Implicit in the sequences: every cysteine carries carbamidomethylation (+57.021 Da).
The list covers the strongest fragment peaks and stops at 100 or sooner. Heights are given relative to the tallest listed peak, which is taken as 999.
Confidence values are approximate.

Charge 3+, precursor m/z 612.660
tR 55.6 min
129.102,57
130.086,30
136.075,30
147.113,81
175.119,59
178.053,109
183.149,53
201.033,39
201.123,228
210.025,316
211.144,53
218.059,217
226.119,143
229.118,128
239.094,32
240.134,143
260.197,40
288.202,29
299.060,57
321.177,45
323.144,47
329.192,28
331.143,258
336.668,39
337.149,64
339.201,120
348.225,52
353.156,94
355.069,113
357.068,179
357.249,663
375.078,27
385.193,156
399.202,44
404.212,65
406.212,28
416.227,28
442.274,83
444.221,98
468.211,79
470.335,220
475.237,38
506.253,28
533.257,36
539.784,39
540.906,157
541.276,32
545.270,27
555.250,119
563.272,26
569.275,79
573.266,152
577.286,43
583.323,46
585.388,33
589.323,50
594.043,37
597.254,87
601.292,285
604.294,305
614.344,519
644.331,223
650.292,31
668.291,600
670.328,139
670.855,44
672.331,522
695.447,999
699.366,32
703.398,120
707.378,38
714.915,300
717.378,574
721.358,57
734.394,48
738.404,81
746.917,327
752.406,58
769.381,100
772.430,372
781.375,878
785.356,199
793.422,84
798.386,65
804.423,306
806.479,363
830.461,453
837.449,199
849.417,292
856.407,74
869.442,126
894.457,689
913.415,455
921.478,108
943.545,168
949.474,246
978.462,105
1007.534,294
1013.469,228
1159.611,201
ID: VEDTRAPPM[Oxidation]QPQLPLK
ID confidence: 0.99
PTMs: oxidation on M9
Monoisotopic mass: 1834.9611 Da
Share of listed intensity explained: 39%
Bonds covered: 11 of 15
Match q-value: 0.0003
Source protein: Phosphodiesterase (CHLRE_13g603000v5, A0A2K3D180)
Position in protein: 457-472
Species: Chlamydomonas reinhardtii
Neutral mass: 1834.958 Da
Identified fragments: y1-18 = 129.102, y1-17 = 130.086, y1 = 147.113, a2 = 201.123, b2 = 229.118, y2 = 260.197, internal TRA = 329.192, b6(2+) = 336.668, internal PQL = 339.201, y6(2+) = 348.225, y3 = 357.249, b7(2+) = 385.193, internal DTRA = 444.221, y4 = 470.335, b5 = 601.292, a6 = 644.331, b6 = 672.331, y6 = 695.447, y13-64(2+) = 714.915, y13-17(2+) = 738.404, y13(2+) = 746.917, b7 = 769.381, y14-64(2+) = 772.430, y14(2+) = 804.423, y7-17 = 806.479, b8-17 = 849.417, b9-64 = 949.474, b9 = 1013.469
Likely interfering peptide: GCLLLAEM[Oxidation]SSK, charge 2, m/z 612.80; its peaks: b2 = 218.059, y3 = 321.177, b3 = 331.143, y4 = 468.211, y5 = 597.254, y6 = 668.291, y7 = 781.375, y8 = 894.457

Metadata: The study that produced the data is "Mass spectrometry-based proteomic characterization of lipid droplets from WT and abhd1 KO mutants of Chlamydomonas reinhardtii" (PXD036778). Source species: Chlamydomonas reinhardtii. Lipid droplets isolated by sucrose gradient flotation from French-press lysed N-starved cells, detergent and salt washed, trypsin digested, nanoLC-MS/MS on Q Exactive HF, label-free. Experimental condition: material: isolated lipid droplets; treatment: nitrogen starvation; genotype: wild type. Peptides were produced with trypsin as the protease. Note that the instrument was Q Exactive HF.